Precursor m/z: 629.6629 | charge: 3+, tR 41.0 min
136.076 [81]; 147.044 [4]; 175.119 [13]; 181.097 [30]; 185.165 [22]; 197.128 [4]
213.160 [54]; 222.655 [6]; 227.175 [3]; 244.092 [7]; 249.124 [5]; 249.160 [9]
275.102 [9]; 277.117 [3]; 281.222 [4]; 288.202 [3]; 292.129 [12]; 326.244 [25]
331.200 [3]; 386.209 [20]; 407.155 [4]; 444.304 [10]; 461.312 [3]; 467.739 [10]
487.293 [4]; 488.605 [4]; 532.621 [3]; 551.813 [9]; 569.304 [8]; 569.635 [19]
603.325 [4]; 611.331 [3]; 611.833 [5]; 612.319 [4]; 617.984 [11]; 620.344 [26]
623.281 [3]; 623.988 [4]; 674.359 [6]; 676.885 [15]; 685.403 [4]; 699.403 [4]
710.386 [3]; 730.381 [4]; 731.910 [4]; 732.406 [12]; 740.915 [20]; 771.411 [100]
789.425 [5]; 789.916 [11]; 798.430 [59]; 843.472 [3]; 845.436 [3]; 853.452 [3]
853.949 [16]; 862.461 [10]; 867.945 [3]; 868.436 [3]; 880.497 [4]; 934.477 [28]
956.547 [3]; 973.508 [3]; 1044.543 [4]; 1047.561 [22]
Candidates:
1) YQDQLHELISTDRLR, very high
Molecular formula: C81H131N25O27; Precursor error: +1.2 ppm; Explained intensity: 45%; Protein: methionine--tRNA ligase (metG, Q0RS10); Precursor neutral mass: 1885.967 Da; Residues the ladder does not order: L8-D12
Interpreted peaks: y1 at 175.12 | y2 at 288.20 | y3 at 444.30 | y3²⁺ at 222.66 | y8²⁺ at 487.29 | y9²⁺ at 551.81 | y10²⁺ at 620.34 | y11²⁺ at 676.89 | y12²⁺ at 740.92 | y13²⁺ at 798.43 | y13³⁺ at 532.62 | y14²⁺ at 862.46 | b2 at 292.13 | b3 at 407.16 | y6-NH3 at 730.38 | y7-NH3 at 843.47 | y8-NH3 at 956.55 | y10-NH3²⁺ at 611.83 | y12-H2O²⁺ at 731.91 | y12-NH3²⁺ at 732.41 | y13-H2O²⁺ at 789.43 | y13-NH3²⁺ at 789.92 | y14-H2O²⁺ at 853.45 | y14-NH3²⁺ at 853.95 | b2-NH3 at 275.10 | precursor-NH3³⁺ at 623.99 | internal-LI at 227.18 | internal-QD at 244.09 | Imm-Y at 136.08

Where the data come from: The origin of the sample is Frankia alni ACN14a. Sample details: strain: ACN14a. The enzyme used for digestion was trypsin. Data acquired on Q Exactive.